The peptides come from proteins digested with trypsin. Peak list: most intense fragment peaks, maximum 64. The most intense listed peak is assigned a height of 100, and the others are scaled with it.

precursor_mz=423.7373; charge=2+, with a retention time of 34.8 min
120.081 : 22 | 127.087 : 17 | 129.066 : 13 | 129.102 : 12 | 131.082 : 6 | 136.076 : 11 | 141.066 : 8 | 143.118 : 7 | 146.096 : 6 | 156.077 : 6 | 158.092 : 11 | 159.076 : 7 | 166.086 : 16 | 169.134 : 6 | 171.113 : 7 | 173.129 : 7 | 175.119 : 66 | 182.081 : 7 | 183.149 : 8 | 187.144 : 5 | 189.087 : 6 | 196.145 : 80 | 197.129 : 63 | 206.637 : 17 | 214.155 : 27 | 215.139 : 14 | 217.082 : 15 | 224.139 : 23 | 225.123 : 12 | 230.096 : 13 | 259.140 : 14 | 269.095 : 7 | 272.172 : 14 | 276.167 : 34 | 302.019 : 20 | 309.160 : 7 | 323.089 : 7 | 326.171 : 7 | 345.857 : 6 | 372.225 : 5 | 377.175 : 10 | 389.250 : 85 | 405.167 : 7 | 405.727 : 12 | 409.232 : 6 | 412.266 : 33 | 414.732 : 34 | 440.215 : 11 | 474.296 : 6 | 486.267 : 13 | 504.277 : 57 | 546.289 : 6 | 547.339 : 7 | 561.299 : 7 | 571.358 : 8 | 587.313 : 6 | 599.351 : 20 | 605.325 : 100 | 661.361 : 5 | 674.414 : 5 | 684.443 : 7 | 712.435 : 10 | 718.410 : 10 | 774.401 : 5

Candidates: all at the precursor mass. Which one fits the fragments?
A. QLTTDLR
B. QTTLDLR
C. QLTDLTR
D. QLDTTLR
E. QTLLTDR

C, which is QLTDLTR.

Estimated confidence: secure
Peak labels:
ion	m/z
y1-NH3	158.092
y1	175.119
int. LT-CO	187.144
int. TD-CO	189.087
int. LT-H2O	197.129
a2	214.155
int. LT	215.139
int. TD	217.082
b2-H2O	224.139
b2-NH3	225.123
y2-NH3	259.140
y2	276.167
b3-NH3	326.171
y3-NH3	372.225
y3	389.250
precursor-H2O++	414.732
b4-H2O	440.215
y4-H2O	486.267
y4	504.277
y5-H2O	587.313
y5	605.325
y6	718.410